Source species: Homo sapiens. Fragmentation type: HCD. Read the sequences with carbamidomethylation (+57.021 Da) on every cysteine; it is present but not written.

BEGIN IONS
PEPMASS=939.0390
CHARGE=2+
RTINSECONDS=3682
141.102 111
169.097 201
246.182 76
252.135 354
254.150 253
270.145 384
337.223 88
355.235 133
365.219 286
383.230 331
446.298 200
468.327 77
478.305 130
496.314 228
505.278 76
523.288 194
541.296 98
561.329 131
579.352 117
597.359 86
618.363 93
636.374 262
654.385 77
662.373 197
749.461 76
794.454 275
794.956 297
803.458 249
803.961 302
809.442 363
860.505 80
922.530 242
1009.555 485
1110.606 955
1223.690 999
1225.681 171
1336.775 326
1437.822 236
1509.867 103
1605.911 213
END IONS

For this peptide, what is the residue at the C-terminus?
Lysine, written K.

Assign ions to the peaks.
ion	m/z
y2 +VK	246.182
y4 +SL	446.298
y5 +D	561.329
y6 +T	662.373
y7 +F	809.442
y8 +L	922.530
y9 +S	1009.555
y9++	505.278
y10 +T	1110.606
y11 +L	1223.690
y12 +I	1336.775
y13 +T	1437.822
y15 +PA	1605.911
y15++	803.458
b6	541.296
b7 +I	654.385
y15-H2O++	794.454
b3-H2O	254.150
b6-H2O	523.288
b7-H2O	636.374
b8-H2O	749.461
internal-PA-CO	141.102
internal-PA	169.097
internal-PAT-H2O	252.135
internal-PAT	270.145
internal-TLPA	383.230
internal-PATIL	496.314
internal-PATILT	597.359
y15-H2O++ M+1	794.956
y15++ M+1	803.961

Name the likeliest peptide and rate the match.
GTLPATILTSLFTDSLVK
Match confidence: very strong
Competing matches: n/a

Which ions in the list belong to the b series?
b6 and b7.

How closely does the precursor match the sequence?
The m/z should be 939.0351 in theory, so the error is +4.1 ppm.